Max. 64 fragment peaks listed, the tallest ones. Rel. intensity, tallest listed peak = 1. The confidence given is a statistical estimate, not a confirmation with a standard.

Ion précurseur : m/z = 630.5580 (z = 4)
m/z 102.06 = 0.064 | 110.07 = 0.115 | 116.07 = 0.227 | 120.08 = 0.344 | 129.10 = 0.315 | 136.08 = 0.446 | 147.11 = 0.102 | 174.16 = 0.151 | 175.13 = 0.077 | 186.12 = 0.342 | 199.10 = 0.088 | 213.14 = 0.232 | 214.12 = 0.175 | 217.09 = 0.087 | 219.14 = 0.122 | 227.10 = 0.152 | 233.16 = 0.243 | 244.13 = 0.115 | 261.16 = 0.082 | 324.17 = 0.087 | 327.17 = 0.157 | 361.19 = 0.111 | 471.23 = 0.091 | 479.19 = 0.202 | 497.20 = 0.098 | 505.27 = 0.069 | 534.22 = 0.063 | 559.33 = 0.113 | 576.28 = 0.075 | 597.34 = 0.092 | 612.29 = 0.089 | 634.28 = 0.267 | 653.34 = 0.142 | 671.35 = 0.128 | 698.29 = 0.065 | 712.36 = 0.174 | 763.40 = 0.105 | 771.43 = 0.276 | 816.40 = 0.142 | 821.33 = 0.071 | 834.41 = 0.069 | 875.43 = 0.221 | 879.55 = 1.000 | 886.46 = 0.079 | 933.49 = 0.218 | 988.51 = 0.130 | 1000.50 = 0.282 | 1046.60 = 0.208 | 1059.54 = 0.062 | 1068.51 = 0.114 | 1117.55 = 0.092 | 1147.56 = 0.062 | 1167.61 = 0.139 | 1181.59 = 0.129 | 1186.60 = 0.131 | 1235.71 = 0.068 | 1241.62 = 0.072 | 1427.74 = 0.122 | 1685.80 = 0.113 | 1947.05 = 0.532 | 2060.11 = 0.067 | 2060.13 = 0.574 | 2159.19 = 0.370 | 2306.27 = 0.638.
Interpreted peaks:
* 147.11 = y1 +K
* 597.34 = y5
* 712.36 = y6 +D
* 875.43 = y7 +Y
* 988.51 = y8 +L
* 1117.55 = y9 +E
* 1685.80 = y14
* 324.17 = b3 +SVH
* 471.23 = b4 +F
* 671.35 = b6 +LS
* 834.41 = b7 +Y
* 129.10 = y1-H2O
* 653.34 = b6-H2O
* 816.40 = b7-H2O
* 698.29 = int. PEVNEE
* 102.06 = imm E
* 110.07 = imm H
* 120.08 = imm F
* 136.08 = imm Y
Match: SVHFLSYPEVNEELYDAHIEK
Confidence: almost certain, 99%
Other contenders: none found
PTMs: none
Mass error: +0.5 ppm
Matched intensity: 25%
Backbone bonds with an ion: 10 of 20
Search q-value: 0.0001
Stretches of unproven order: S1-H3, L5-S6, P8-E12, A17-E20

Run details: For digestion, trypsin was used.